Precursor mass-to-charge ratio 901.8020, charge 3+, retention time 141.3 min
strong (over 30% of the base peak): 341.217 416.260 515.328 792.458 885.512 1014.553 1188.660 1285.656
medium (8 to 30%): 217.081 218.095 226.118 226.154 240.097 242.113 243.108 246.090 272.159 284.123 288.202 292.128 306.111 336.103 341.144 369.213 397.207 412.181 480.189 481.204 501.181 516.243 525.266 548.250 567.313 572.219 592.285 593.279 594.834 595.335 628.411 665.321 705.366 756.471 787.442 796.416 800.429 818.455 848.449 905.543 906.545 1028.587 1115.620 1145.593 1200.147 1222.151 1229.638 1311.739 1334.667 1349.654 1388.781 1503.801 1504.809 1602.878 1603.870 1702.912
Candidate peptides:
1) SAM(ox)PQDALSALVDSLPADIPKPEPPK [fairly confident, 90%]
Elemental formula: C119H195N29O40S | Calculated mass: 2702.3837 Da | Precursor error: +0.2 ppm | Bond coverage: 9 of 25 | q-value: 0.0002 | Protein's organism: Sparus aurata
Assigned peaks: y3 at 341.217, y5 at 567.313, y7 at 792.458, y8 at 905.543, y11 at 1188.660, y11++ at 594.834, y13 at 1388.781, y14 at 1503.801, y15 at 1602.878, b3 at 306.111, y2-H2O at 226.154, b3-CH4SO at 242.113, internal ALS at 272.159, internal PAD at 284.123, internal PQD at 341.144, internal SLPA at 369.213, internal LPAD at 397.207, internal PQDA at 412.181, internal PQDAL at 525.266, y11++ M+1 at 595.335, y8 M+1 at 906.545, y14 M+1 at 1504.809, y15 M+1 at 1603.870
Probably co-isolated: YGMQLAGYQNQVGM(ox)MEEQLVQLR, 3+, precursor 901.43. Ions: y2 at 288.202, y3 at 416.260, b4 at 480.189, y4 at 515.328, y5 at 628.411, y6 at 756.471, y7 at 885.512, y8 at 1014.553, y9 at 1145.593, y11 at 1349.654

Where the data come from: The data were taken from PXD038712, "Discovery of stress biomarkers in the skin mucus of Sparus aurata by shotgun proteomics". The sample was sourced from Sparus aurata. Conditions of this sample: material: skin mucus; treatment: hypoxia. The protease used was trypsin. Data acquired on Q Exactive.